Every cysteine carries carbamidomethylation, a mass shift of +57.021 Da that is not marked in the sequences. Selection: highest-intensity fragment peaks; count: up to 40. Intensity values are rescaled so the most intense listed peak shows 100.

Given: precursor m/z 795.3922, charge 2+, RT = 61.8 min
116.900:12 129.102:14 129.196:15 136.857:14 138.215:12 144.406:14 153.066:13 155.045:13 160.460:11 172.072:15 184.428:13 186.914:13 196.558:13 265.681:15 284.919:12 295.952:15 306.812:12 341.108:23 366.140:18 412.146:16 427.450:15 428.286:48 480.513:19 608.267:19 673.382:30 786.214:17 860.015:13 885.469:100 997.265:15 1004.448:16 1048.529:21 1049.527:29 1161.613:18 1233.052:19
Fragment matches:
y1-H2O 129.102
b2-NH3 155.045
b2 172.072
b4-NH3 341.108
b5-NH3 412.146
y4 428.286
y7 673.382
y9 885.469
y10 1048.529
y11 1161.613
Likeliest peptide: GNEGALYPDGTSPALK
P(correct): 90%
Precursor error: -2.2 ppm | Share of listed intensity explained: 45% | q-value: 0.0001 | Source protein: Hephaestin (CP, A0A671YT73) | Taxon: Sparus aurata | Precursor neutral mass: 1588.770 Da

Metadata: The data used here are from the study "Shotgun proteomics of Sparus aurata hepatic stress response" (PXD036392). Sample organism: Sparus aurata. Conditions of this sample: material: liver; trial: overcrowding; time: 54 days. The protein sample was treated with trypsin for digestion. MS/MS acquired on Q Exactive.